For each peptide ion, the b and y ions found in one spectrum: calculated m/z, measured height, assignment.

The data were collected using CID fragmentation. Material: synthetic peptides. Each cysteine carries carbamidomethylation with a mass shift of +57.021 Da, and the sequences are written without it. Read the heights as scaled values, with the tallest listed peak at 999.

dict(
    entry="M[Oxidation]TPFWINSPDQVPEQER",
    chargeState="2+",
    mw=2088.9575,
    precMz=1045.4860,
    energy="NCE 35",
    x=np.array([658.315, 921.444, 1432.657, 1097.522, 1298.597, 1184.554, 1411.681, 757.384, 885.442, 993.450, 1597.760, 906.418, 679.291, 792.375, 1205.530, 1333.588, 432.220, 799.384, 1000.469, 1841.882, 971.968, 1658.752, 1915.853, 493.212, 872.918]),
    int=np.array([999, 669, 470, 390, 390, 290, 220, 120, 100, 100, 90, 80, 50, 50, 50, 50, 40, 40, 30, 30, 20, 20, 20, 10, 10]),
    ion=["y5", "y15^2+", "b12", "y9", "y11", "y10", "y12", "y6", "y7", "b8", "y13", "b7", "b5", "b6", "b10", "b11", "y3", "y13^2+", "y8", "y15", "y16^2+", "b14", "b16", "b4", "y14^2+"]
)

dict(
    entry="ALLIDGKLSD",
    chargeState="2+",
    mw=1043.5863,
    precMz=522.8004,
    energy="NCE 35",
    x=np.array([634.304, 747.388, 860.472, 430.740, 456.282, 298.213, 411.297, 911.556, 824.524, 185.128, 412.766, 487.282, 221.077, 462.256, 334.161, 583.345, 711.440, 356.224, 374.198, 526.324]),
    int=np.array([999, 789, 579, 549, 519, 490, 410, 330, 280, 250, 160, 150, 120, 90, 80, 60, 60, 30, 30, 20]),
    ion=["y6", "y7", "y8", "y8^2+", "b9^2+", "b3", "b4", "b9", "b8", "b2", "b8^2+", "y9^2+", "y2", "y4", "y3", "b6", "b7", "b7^2+", "y7^2+", "b5"]
)

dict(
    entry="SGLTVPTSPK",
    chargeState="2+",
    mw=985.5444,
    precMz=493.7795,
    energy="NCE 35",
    x=np.array([529.298, 729.414, 458.261, 628.366, 421.753, 359.193, 258.145, 331.198, 244.166, 743.393, 842.498, 314.687, 656.361]),
    int=np.array([999, 599, 340, 330, 190, 160, 150, 40, 30, 30, 20, 10, 10]),
    ion=["y5", "y7", "b5", "y6", "y8^2+", "b4", "b3", "y3", "y2", "b8", "y8", "y6^2+", "b7"]
)

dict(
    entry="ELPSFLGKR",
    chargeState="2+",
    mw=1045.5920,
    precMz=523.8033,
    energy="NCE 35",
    x=np.array([402.740, 804.473, 459.282, 360.235, 473.319, 620.388, 707.420, 243.134, 175.119]),
    int=np.array([999, 220, 90, 50, 50, 40, 40, 30, 20]),
    ion=["y7^2+", "y7", "y8^2+", "y3", "y4", "y5", "y6", "b2", "y1"]
)

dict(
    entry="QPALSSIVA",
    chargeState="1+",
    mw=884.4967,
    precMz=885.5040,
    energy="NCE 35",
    x=np.array([796.456, 697.388, 584.304, 497.272, 757.445, 410.240, 589.356, 660.393]),
    int=np.array([999, 629, 120, 100, 80, 60, 60, 20]),
    ion=["b8", "b7", "b6", "b5", "y8", "b4", "y6", "y7"]
)

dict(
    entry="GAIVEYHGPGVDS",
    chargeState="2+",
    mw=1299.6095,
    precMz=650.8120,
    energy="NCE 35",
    x=np.array([960.406, 1080.547, 831.363, 598.291, 1059.474, 540.777, 586.783, 530.241, 633.324, 470.261, 622.301, 341.218, 668.300, 242.150, 531.241, 221.077, 770.383, 981.479, 491.243, 827.405, 474.219, 480.707, 462.732, 924.457, 377.167, 320.145, 414.206, 1172.558, 1195.574]),
    int=np.array([999, 859, 799, 669, 579, 470, 390, 360, 340, 310, 310, 250, 240, 230, 210, 160, 160, 110, 100, 90, 80, 40, 30, 30, 20, 10, 10, 10, 10]),
    ion=["y9", "b11", "y8", "b12^2+", "y10", "b11^2+", "y11^2+", "y10^2+", "b6", "b5", "y12^2+", "b4", "y7", "b3", "y6", "y2", "b7", "b10", "b10^2+", "b8", "y5", "y9^2+", "b9^2+", "b9", "y4", "y3", "b8^2+", "y11", "b12"]
)

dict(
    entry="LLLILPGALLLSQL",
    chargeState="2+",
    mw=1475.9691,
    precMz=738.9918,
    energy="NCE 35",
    x=np.array([1024.640, 911.556, 566.428, 453.344, 340.259, 1137.724, 791.539, 686.445, 720.502, 1017.707, 227.175, 573.361, 904.623, 460.277, 1130.791, 347.193, 260.160, 1217.823, 1250.808, 1345.882]),
    int=np.array([999, 909, 529, 460, 350, 320, 220, 190, 170, 160, 100, 90, 90, 80, 80, 40, 20, 20, 20, 10]),
    ion=["y10", "y9", "b5", "b4", "b3", "y11", "b8", "y6", "b7", "b10", "b2", "y5", "b9", "y4", "b11", "y3", "y2", "b12", "y12", "b13"]
)

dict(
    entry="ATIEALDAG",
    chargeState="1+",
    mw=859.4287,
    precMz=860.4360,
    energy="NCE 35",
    x=np.array([785.404, 714.367, 599.340, 486.256, 688.351, 575.267, 415.219, 446.225]),
    int=np.array([999, 564, 235, 106, 59, 47, 35, 24]),
    ion=["b8", "b7", "b6", "b5", "y7", "y6", "b4", "y5"]
)

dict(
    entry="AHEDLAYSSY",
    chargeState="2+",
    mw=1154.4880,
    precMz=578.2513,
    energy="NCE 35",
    x=np.array([800.357, 974.421, 637.294, 283.632, 887.389, 182.081, 487.714, 356.145, 519.209, 269.113, 566.257, 338.146, 400.682, 590.246, 444.198, 542.733, 453.173, 703.330, 209.103]),
    int=np.array([999, 649, 569, 509, 490, 470, 470, 420, 380, 330, 160, 100, 80, 80, 50, 30, 20, 20, 10]),
    ion=["b7", "b9", "b6", "b5^2+", "b8", "y1", "b9^2+", "y3", "y4", "y2", "b5", "b3", "b7^2+", "y5", "b8^2+", "y9^2+", "b4", "y6", "b2"]
)

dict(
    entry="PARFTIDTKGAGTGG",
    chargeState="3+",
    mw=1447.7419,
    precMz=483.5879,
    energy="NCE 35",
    x=np.array([658.852, 438.725, 401.216, 763.358, 472.267, 687.362, 573.314, 686.398, 648.331, 608.328, 676.352, 343.703, 287.161, 640.833, 515.788, 801.425, 547.283, 579.817, 419.188, 451.740, 544.298, 325.198, 382.183, 902.473, 234.108, 291.130, 324.669, 562.783, 169.097, 236.637, 274.145, 362.167, 876.442]),
    int=np.array([999, 790, 659, 538, 527, 494, 329, 285, 263, 220, 220, 209, 198, 176, 165, 165, 132, 121, 99, 77, 77, 66, 66, 66, 33, 33, 33, 33, 22, 22, 22, 22, 22]),
    ion=["b13^2+", "y10^2+", "b7^2+", "y9", "b4", "b14^2+", "b5", "b6", "y8", "b12^2+", "y14^2+", "b6^2+", "b5^2+", "y13^2+", "b9^2+", "b7", "y7", "b11^2+", "y6", "b8^2+", "b10^2+", "b3", "y9^2+", "b8", "y3", "y4", "y8^2+", "y12^2+", "b2", "b4^2+", "y7^2+", "y5", "y10"]
)

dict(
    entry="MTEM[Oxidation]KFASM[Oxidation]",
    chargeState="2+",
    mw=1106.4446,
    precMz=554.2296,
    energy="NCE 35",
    x=np.array([488.709, 253.085, 438.186, 471.191, 166.053, 233.095, 509.173, 471.707, 324.122, 362.138]),
    int=np.array([999, 863, 636, 500, 409, 363, 363, 318, 227, 136]),
    ion=["y8^2+", "y2", "y7^2+", "y4", "y1", "b2", "b4", "b8^2+", "y3", "b3"]
)

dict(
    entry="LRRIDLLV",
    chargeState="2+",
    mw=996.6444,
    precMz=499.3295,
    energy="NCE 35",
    x=np.array([327.706, 440.790, 384.248, 426.294, 231.170, 270.192, 459.281, 728.466, 442.787, 654.405]),
    int=np.array([999, 240, 120, 80, 20, 20, 20, 20, 10, 10]),
    ion=["b5^2+", "b7^2+", "b6^2+", "b3", "y2", "b2", "y4", "y6", "y7^2+", "b5"]
)

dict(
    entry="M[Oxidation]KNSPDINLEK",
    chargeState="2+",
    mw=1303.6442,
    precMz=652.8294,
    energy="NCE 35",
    x=np.array([1029.503, 828.446, 915.478, 616.366, 916.419, 276.155, 689.292, 503.282, 1158.546, 477.213, 390.181, 579.312, 802.376, 389.239, 1157.616, 731.393, 515.255, 308.687, 345.150, 414.727, 458.243, 574.265]),
    int=np.array([999, 759, 679, 440, 350, 260, 220, 200, 170, 160, 130, 110, 110, 60, 60, 50, 40, 30, 20, 20, 20, 10]),
    ion=["b9", "y7", "y8", "y5", "b8", "y2", "b6", "y4", "b10", "b4", "b3", "y10^2+", "b7", "y3", "y10", "y6", "b9^2+", "y5^2+", "b6^2+", "y7^2+", "y8^2+", "b5"]
)

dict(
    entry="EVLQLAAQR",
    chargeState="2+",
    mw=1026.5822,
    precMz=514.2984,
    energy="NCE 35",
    x=np.array([445.252, 374.215, 558.336, 400.243, 686.394, 303.178, 799.478, 583.345, 654.382, 229.118, 470.261, 343.701, 175.119, 342.202, 725.419, 853.478, 449.777]),
    int=np.array([999, 799, 709, 480, 310, 300, 260, 200, 190, 130, 130, 120, 110, 70, 70, 70, 10]),
    ion=["y4", "y3", "y5", "y7^2+", "y6", "y2", "y7", "b5", "b6", "b2", "b4", "y6^2+", "y1", "b3", "b7", "b8", "y8^2+"]
)